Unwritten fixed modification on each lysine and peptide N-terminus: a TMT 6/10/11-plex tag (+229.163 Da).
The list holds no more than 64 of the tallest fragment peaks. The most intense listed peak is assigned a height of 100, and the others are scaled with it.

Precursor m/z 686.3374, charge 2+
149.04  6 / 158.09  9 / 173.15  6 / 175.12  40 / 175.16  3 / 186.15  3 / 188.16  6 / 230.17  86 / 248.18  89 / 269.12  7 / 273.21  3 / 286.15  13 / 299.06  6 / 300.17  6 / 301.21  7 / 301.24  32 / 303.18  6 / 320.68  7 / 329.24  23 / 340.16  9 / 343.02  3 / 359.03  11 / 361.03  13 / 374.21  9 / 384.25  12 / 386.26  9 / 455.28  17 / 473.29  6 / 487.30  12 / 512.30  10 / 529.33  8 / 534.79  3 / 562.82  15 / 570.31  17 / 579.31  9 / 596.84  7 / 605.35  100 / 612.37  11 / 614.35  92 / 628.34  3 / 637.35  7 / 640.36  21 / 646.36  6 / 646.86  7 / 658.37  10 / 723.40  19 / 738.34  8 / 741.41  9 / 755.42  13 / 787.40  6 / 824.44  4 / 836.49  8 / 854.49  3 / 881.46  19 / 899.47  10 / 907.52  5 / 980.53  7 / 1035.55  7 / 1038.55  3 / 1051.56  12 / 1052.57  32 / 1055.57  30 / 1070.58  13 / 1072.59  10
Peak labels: 230.17 [cleaved tag] | 175.12 [y1] | 301.24 [a1] | 329.24 [b1] | 640.36 [b5-98] | 455.28 [b3-98] | 286.15 [y2-17] | 755.42 [y7-64] | 487.30 [y4] | 512.30 [b4-98] | 386.26 [b2] | 374.21 [y3] | 158.09 [y1-17] | 738.34 [b5] | 637.35 [parent-98^2+] | 303.18 [y2] | 787.40 [b6-98]
Rank 1: VGS(+79.97)GQM(+15.99)LAQR
Reliability: 99%
Chemical formula: C50[13C]4H96N16[15N]O20PS
Theoretical neutral mass: 1370.6580 Da
Share of listed intensity explained: 32%
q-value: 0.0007
Neutral mass: 1370.660 Da
Residues the ladder does not order: S3-Q5

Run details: Source organism: Arabidopsis thaliana. Thylakoid membrane proteins digested, TMT 6-plex labelled, mid-pH RPLC fractionated (24 concatenated fractions, 12 combined for Fe3+-NTA IMAC phosphopeptide enrichment); nanoLC (100 cm C18, 240 min gradient) Q Exactive HCD data-dependent acquisition. Conditions of this sample: material: leaf thylakoid membrane; extract: phosphopeptides (Fe3+-NTA IMAC enrichment); fraction: 03. The protease here was trypsin. The mass spectrometer used for acquisition was Q Exactive.